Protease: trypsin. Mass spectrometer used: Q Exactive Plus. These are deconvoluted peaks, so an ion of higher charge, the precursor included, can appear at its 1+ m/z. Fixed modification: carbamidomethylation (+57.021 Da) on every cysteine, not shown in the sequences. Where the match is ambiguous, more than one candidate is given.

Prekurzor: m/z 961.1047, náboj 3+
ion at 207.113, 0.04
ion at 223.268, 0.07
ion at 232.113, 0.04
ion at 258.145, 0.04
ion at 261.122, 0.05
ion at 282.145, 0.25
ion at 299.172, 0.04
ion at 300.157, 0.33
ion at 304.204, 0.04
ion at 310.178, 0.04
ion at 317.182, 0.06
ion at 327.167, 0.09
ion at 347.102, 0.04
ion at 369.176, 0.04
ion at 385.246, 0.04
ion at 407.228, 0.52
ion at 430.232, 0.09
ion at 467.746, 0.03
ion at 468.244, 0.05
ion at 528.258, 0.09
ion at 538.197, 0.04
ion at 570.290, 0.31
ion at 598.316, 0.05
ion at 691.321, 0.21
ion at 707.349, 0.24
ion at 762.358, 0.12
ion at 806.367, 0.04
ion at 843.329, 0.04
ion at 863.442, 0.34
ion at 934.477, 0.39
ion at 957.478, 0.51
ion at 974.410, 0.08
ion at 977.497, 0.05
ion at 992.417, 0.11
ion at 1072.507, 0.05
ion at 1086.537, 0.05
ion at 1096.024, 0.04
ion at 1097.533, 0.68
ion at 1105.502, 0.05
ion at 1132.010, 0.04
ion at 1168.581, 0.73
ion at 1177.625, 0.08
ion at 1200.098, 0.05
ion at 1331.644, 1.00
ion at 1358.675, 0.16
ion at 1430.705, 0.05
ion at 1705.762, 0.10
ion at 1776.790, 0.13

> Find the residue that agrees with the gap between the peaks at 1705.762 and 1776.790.
Gap: 71.028 | Match: alanine (A) | Residue mass: 71.037

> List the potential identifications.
{"IGSSSSTADGEIADCVYAYAGVHYPYK": "99%"}

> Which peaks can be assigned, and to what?
258.145 is b3, 261.122 is int. YP, 282.145 is int. GEI-18, 300.157 is int. GEI, 310.178 is y2, 327.167 is b4-18, 347.102 is int. ADC, 407.228 is y3, 467.746 is y8(2+), 538.197 is int. DCVY, 570.290 is y4, 691.321 is b8, 707.349 is y5, 863.442 is y7, 934.477 is y8, 974.410 is b11-18, 992.417 is b11, 1097.533 is y9, 1105.502 is b12, 1168.581 is y10, 1331.644 is y11, 1430.705 is y12, 1705.762 is y14, 1776.790 is y15

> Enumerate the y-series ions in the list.
y2, y3, y4, y5, y7, y8, y9, y10, y11, y12, y14 and y15.

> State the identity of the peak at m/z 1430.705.
You are looking at y12 at m/z 1430.705, which corresponds to the last 12 residues (VYAYAGVHYPYK), charge 1+.